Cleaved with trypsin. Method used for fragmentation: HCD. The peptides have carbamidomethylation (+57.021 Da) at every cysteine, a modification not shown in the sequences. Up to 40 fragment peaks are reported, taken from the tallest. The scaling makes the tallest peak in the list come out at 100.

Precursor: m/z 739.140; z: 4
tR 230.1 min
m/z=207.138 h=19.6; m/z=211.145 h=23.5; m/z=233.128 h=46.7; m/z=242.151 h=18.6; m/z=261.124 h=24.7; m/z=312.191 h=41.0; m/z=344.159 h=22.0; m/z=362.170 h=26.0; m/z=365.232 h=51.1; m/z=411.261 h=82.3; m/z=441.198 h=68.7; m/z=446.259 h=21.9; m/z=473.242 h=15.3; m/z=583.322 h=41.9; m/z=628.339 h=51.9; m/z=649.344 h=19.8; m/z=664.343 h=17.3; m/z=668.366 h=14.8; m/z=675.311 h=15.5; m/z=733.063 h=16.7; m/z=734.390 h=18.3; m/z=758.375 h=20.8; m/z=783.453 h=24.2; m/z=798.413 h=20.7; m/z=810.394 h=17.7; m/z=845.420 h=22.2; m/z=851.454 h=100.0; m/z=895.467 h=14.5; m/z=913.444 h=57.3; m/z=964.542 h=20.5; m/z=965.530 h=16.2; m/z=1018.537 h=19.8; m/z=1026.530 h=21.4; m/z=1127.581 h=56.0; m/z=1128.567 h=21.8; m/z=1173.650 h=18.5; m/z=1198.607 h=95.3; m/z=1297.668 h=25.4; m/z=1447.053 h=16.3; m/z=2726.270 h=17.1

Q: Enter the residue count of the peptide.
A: 27 amino acid residues.

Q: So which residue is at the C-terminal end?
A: Lysine, i.e. K.

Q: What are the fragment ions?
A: [(446.259, "y4+"), (583.322, "y5+"), (798.413, "y7+"), (913.444, "y8+"), (1026.530, "y9+"), (1127.581, "y10+"), (1198.607, "y11+"), (1297.668, "y12+"), (649.344, "y12++"), (758.375, "y14++"), (312.191, "b3+"), (411.261, "b4+"), (851.454, "b8+"), (964.542, "b9+"), (211.145, "internal PI"), (233.128, "internal PY-CO"), (261.124, "internal PY"), (344.159, "internal PYT-H2O"), (362.170, "internal PYT"), (441.198, "internal PVED")]

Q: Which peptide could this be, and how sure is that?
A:
1. TPIVPVEDLPYTLSMVATIDSQHGIEK [confident, 99%]

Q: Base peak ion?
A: m/z: 851.454 | Ion: b8+ | Description: the first 8 residues (TPIVPVED), charge 1+

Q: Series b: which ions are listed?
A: b3, b4, b8 and b9.

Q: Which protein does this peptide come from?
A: von Willebrand factor A domain-containing protein 5A (VWA5A, O00534), residues 168 to 194.